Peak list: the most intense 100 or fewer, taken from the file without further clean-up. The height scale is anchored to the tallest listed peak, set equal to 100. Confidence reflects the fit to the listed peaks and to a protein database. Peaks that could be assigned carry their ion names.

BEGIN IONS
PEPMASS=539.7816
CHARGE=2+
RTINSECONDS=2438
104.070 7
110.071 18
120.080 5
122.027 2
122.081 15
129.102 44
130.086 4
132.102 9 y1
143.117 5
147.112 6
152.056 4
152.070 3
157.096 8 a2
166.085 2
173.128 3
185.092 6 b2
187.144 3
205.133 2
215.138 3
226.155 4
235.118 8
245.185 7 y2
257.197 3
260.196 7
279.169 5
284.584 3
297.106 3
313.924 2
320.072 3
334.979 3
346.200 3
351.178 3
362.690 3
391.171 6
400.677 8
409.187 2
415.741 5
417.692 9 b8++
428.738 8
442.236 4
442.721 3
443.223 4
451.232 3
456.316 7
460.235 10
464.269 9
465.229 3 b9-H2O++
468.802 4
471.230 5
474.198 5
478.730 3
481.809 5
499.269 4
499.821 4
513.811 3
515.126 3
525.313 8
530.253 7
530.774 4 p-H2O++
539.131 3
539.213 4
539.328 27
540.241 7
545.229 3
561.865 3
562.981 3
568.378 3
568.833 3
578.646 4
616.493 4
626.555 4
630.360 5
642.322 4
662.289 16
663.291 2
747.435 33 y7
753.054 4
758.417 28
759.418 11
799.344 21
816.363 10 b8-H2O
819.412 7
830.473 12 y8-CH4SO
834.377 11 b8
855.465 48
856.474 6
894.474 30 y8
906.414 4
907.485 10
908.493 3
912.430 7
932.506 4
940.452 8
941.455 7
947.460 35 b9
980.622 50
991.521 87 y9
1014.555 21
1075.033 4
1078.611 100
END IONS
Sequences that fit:
1) SPM[Oxidation]GTRSTLL (confidence 98%)
Molecular formula: C44H79N13O16S
Calculated mass: 1077.5488 Da
Precursor mass error: -0.2 ppm
Explained intensity: 26%
Bonds covered: 5 of 9
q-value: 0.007
From protein: Furin (FURIN, P09958)
Protein positions: 507-516
Taxon: Homo sapiens
Measured neutral mass: 1077.549 Da
Order taken from the database: G4-T8

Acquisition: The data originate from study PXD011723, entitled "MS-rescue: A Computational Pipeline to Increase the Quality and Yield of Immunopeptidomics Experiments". The sample was taken from Homo sapiens. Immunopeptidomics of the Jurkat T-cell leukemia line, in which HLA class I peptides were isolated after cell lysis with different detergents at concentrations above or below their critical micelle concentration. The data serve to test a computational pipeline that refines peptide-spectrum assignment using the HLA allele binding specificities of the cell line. The samples were not digested with a protease. Recorded on Orbitrap Fusion Lumos.